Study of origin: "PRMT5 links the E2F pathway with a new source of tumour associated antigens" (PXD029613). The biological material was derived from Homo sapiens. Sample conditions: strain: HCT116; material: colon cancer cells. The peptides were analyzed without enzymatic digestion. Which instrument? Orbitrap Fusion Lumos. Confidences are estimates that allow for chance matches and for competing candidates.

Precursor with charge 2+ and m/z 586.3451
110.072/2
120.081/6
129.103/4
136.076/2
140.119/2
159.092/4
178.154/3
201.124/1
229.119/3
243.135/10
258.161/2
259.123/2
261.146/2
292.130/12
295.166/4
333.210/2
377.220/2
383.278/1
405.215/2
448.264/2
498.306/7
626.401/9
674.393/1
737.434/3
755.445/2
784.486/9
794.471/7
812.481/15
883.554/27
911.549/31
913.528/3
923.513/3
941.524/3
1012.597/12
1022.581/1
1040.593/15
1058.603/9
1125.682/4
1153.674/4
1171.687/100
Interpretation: RLLDKWVEL (almost certain)
Elemental formula: C55H90N14O14 | Neutral mass: 1170.676 Da | Stretches of unproven order: R1-L3
Peak assignments:
  159.09 imm. W
  243.14 y2-H2O
  261.15 y2
  383.28 b3
  498.31 b4
  626.40 b5
  674.39 y5
  784.49 a6
  794.47 b6-H2O
  812.48 b6
  883.55 a7
  911.55 b7
  1012.60 a8
  1022.58 b8-H2O
  1040.59 b8
  1171.69 precursor